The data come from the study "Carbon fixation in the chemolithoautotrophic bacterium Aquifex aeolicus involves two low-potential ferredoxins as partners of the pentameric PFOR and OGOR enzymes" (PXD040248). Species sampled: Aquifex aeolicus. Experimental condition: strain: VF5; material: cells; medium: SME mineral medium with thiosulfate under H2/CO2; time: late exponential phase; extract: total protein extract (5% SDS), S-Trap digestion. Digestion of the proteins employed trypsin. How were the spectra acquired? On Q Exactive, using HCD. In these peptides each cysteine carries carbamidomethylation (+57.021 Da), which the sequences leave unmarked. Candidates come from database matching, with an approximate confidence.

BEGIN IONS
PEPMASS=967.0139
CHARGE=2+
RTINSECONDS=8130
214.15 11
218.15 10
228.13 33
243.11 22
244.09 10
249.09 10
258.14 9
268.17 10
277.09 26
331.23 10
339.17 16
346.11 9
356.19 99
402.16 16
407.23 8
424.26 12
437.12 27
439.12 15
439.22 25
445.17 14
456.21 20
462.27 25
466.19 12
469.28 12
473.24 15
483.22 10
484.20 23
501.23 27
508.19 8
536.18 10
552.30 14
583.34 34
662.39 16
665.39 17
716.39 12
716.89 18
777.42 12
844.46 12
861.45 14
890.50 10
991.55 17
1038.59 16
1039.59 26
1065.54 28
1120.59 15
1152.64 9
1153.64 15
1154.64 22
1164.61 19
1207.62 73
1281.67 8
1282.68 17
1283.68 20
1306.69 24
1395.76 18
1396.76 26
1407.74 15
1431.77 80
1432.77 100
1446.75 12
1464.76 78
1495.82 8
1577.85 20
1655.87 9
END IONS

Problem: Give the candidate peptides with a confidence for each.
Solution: LNQIGTVSETLDTVMLAK, 0.90

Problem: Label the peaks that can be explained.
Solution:
ion	m/z
y2	218.15
y3	331.23
y4	462.27
y6	662.39
y7	777.42
y8	890.50
y9	991.55
y10	1120.59
y11	1207.62
y12	1306.69
y13	1407.74
y14	1464.76
y15	1577.85
b2	228.13
b3	356.19
b4	469.28
y14-H2O	1446.75
y16-H2O^2	844.46
b3-NH3	339.17
int(GTV)	258.14
Likely co-fragmented peptide: M(ox)ECVLENPYILIYEK, 2+, precursor 965.47. Ions: b2 277.09, b3 437.12, y3 439.22, b4 536.18, y4 552.30, y5 665.39, y8 1038.59, y10 1281.67